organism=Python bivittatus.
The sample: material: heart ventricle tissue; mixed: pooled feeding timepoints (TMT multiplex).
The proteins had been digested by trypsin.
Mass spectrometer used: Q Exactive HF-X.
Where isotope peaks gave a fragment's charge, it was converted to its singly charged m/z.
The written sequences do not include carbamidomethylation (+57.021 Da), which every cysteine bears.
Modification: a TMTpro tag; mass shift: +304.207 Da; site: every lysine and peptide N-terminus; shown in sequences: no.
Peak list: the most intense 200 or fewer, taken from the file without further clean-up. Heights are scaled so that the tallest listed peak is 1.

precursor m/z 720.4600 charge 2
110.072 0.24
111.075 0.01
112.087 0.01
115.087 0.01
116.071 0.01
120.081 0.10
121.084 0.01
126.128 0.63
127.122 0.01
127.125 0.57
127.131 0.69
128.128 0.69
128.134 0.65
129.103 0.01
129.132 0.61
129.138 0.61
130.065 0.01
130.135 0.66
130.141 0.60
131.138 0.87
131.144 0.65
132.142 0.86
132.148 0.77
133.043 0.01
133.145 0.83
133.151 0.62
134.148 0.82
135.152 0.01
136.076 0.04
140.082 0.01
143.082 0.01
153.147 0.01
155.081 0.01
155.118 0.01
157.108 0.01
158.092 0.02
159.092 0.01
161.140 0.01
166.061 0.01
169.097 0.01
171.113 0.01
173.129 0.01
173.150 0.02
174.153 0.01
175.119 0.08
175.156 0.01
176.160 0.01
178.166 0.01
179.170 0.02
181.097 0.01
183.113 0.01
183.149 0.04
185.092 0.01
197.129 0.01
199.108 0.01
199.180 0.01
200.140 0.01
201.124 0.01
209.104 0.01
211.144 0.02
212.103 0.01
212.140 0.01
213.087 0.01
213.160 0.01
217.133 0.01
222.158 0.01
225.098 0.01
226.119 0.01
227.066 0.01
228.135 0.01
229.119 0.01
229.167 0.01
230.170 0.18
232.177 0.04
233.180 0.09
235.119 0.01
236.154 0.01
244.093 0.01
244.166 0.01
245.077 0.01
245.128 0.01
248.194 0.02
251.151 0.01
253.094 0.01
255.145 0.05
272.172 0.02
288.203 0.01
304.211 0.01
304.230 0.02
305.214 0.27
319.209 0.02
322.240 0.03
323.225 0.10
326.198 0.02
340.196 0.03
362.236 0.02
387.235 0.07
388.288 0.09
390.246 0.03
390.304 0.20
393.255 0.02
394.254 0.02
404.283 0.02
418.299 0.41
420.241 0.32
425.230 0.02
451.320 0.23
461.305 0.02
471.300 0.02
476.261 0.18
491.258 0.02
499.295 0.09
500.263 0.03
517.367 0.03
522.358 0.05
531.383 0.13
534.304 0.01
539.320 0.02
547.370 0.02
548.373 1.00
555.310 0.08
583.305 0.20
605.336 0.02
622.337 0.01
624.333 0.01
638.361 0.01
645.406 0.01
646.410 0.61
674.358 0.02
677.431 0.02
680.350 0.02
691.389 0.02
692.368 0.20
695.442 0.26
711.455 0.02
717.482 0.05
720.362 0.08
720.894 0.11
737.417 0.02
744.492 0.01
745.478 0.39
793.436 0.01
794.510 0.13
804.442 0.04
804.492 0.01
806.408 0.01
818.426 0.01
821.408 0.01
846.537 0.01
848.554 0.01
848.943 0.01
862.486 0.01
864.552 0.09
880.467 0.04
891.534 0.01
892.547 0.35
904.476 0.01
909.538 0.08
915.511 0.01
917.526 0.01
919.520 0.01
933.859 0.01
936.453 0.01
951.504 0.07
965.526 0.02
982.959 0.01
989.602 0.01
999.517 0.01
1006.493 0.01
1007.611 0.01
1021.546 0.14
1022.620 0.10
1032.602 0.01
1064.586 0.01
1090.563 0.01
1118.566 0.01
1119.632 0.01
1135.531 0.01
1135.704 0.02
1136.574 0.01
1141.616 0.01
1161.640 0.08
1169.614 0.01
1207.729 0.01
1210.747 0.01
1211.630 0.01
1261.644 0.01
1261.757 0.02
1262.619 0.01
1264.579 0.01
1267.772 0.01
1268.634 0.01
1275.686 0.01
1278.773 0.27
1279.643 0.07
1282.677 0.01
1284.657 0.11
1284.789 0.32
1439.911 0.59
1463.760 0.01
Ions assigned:
m/z 451.320: y1 +K
m/z 548.373: y2 +P
m/z 695.442: y3 +F
m/z 794.510: y4 +V
m/z 909.538: y5 +D
m/z 1022.620: y6 +L
m/z 418.299: b1 +I
m/z 531.383: b2 +L
m/z 646.410: b3 +D
m/z 745.478: b4 +V
m/z 892.547: b5 +F
m/z 989.602: b6 +P
m/z 677.431: y3-H2O
m/z 891.534: y5-H2O
m/z 390.304: a1
m/z 717.482: a4
m/z 864.552: a5
m/z 711.455: precursor-H2O²⁺
m/z 1439.911: precursor
m/z 201.124: internal LD-CO
m/z 217.133: internal FP-CO
m/z 229.119: internal LD
m/z 245.128: internal FP
m/z 120.081: immonium F
m/z 305.214: whole tag
m/z 126.128: reporter ion
m/z 127.122: reporter ion
m/z 127.125: reporter ion
m/z 127.131: reporter ion
m/z 128.128: reporter ion
m/z 128.134: reporter ion
m/z 129.132: reporter ion
m/z 129.138: reporter ion
m/z 130.135: reporter ion
m/z 130.141: reporter ion
m/z 131.138: reporter ion
m/z 131.144: reporter ion
m/z 132.142: reporter ion
m/z 132.148: reporter ion
m/z 133.145: reporter ion
m/z 133.151: reporter ion
m/z 134.148: reporter ion
m/z 135.152: reporter ion
m/z 121.084: immonium F isotope
Top hit: ILDVFPK
How sure: very strong, 99%
Not ruled out: none found
PTMs: only the fixed ones
Formula: C57[13C]14H116N10[15N]4O16
Precursor mass error: +0.7 ppm
Share of listed intensity explained: 77%
Bond coverage: 6 of 6
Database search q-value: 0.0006
Neutral mass: 1438.905 Da